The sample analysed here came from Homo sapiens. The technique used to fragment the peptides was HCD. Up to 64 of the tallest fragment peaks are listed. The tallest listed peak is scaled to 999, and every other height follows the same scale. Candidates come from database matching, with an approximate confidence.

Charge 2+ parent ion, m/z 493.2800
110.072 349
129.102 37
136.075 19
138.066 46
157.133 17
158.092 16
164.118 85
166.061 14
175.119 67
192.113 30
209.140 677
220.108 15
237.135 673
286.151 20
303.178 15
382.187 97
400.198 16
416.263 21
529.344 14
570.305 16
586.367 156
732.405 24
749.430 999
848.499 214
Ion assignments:
175.12  y1 +R
303.18  y2 +Q
416.26  y3 +L
529.34  y4 +L
586.37  y5 +G
749.43  y6 +Y
848.50  y7 +V
237.14  b2 +HV
400.20  b3 +Y
570.31  b5 +GL
158.09  y1-NH3
286.15  y2-NH3
732.41  y6-NH3
382.19  b3-H2O
220.11  b4-H2O^2+
209.14  a2
110.07  H immonium
136.08  Y immonium
Best hit: HVYGLLQR 99%
Chemical formula: C45H72N14O11; Matched intensity: 94%; Bond coverage: 7 of 7; Precursor neutral mass: 984.545 Da; Residues whose order the peaks leave open: none